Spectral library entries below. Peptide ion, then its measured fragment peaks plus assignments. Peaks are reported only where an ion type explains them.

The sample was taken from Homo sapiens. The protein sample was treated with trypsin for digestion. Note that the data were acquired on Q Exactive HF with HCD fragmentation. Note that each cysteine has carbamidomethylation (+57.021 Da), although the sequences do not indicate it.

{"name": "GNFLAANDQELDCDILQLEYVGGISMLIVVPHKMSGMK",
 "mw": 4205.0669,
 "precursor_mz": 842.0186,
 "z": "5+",
 "MZ": [915.452, 892.985, 319.140, 136.076, 120.081, 1113.585, 1014.523, 242.150, 1024.055, 942.515, 172.072, 1145.110, 779.424, 864.472, 1226.666, 1088.569, 391.091, 504.175, 276.064, 432.223, 557.278, 486.236, 201.123, 574.303, 1557.817, 458.234, 129.102, 243.132, 1060.469, 415.200, 1339.759, 1563.652, 503.262, 197.127, 155.045, 422.208],
 "I": [100, 68, 62, 52, 51, 43, 37, 36, 35, 31, 26, 25, 23, 23, 22, 22, 20, 19, 19, 18, 16, 16, 15, 15, 15, 14, 13, 12, 12, 11, 11, 11, 10, 10, 10, 10],
 "assignment": ["y8+", "y17++", "b3+", "immonium Y", "immonium F", "y10+", "y9+", "int. LQ", "y19++", "y18++", "b2+", "y21++", "y14++", "y16++", "y11+", "y20++", "int. DCD", "int. LDCD", "int. DC", "b4+", "b6-NH3+", "b5-NH3+", "int. IS", "b6+", "y14+", "y8++", "y1-H2O+", "int. EL", "b10+", "b4-NH3+", "y12+", "b14+", "b5+", "int. VP", "b2-NH3+", "y4+"]}
Confidence: 99%

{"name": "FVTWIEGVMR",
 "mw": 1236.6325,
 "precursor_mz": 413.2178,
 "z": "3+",
 "MZ": [462.249, 591.291, 120.081, 175.119, 219.149, 306.159, 159.092, 247.144, 573.280, 348.191, 289.133, 330.180, 288.134, 516.260, 260.140, 129.102, 405.226, 158.093, 704.373, 270.124, 506.273, 201.123, 388.203, 203.118, 286.140, 187.070, 534.270, 445.224, 401.219, 387.203, 369.190, 157.097, 159.077],
 "I": [100, 55, 47, 44, 40, 39, 34, 30, 29, 27, 27, 26, 24, 18, 17, 10, 9, 9, 9, 7, 6, 6, 5, 5, 5, 4, 4, 4, 4, 4, 3, 3, 2],
 "assignment": ["y4+", "y5+", "immonium F", "y1+", "a2+", "y2+", "immonium W", "b2+", "y5-H2O+", "b3+", "y2-NH3+", "b3-H2O+", "int. TW", "b4-H2O+", "int. TW-CO", "int. GV-CO", "y3+", "y1-NH3+", "y6+", "int. TW-H2O", "a4+", "int. VT", "y3-NH3+", "y3++", "int. EGV", "int. EG", "b4+", "y4-NH3+", "int. TWI", "int. VTW", "int. VTW-H2O", "int. GV", "int. EG-CO"]}
Confidence: 99%

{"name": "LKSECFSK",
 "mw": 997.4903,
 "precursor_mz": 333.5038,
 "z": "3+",
 "MZ": [129.102, 234.145, 120.081, 757.318, 147.113, 130.087, 381.214, 216.135, 133.043, 541.244, 377.112, 434.696, 739.311, 189.087, 443.210, 217.081, 670.287, 280.111, 242.186, 652.275, 395.137, 524.215, 359.101, 434.204, 345.178, 290.081, 363.199, 505.206, 308.107],
 "I": [100, 50, 44, 39, 38, 30, 25, 20, 17, 14, 12, 10, 9, 9, 9, 9, 8, 7, 7, 7, 5, 4, 4, 4, 4, 4, 4, 3, 3],
 "assignment": ["y1-H2O+", "y2+", "immonium F", "y6+", "y1+", "y1-NH3+", "y3+", "y2-H2O+", "immonium C(cam)", "y4+", "int. SEC", "y7-NH3++", "y6-H2O+", "int. SE-CO", "y7++", "int. SE", "y5+", "int. CF-CO", "b2+", "y5-H2O+", "int. CFS", "y4-NH3+", "int. SEC-H2O", "y7-H2O++", "int. KSE", "int. EC", "y3-H2O+", "int. KSEC", "int. CF"]}
Confidence: 99%

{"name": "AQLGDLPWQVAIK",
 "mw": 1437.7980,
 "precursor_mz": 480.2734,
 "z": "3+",
 "MZ": [200.103, 286.139, 159.091, 744.438, 841.490, 183.076, 421.249, 412.197, 147.112, 430.302, 284.139, 558.359, 331.233, 485.238, 541.335, 299.171, 582.300, 256.144, 130.086, 260.196, 315.144, 129.102, 598.320, 511.264, 313.186, 171.113, 695.385, 228.134, 570.327, 468.209, 467.220, 214.154, 412.254, 242.148],
 "I": [100, 76, 72, 66, 58, 52, 50, 47, 44, 44, 43, 43, 37, 32, 31, 29, 29, 27, 27, 26, 22, 21, 20, 19, 18, 14, 12, 12, 11, 10, 10, 8, 7, 6],
 "assignment": ["b2+", "int. LGD", "immonium W", "y6+", "y7+", "b2-NH3+", "y7++", "int. PWQ", "y1+", "y4+", "int. PW", "y5+", "y3+", "b5+", "y5-NH3+", "int. QLG", "int. PWQVA", "int. PW-CO", "y1-NH3+", "y2+", "int. WQ", "y1-H2O+", "b6+", "int. PWQV", "b3+", "int. LG", "int. PWQVAI", "int. QV", "a6+", "b5-NH3+", "b5-H2O+", "int. QL-CO", "int. QVAI", "int. QL"]}
Confidence: 99%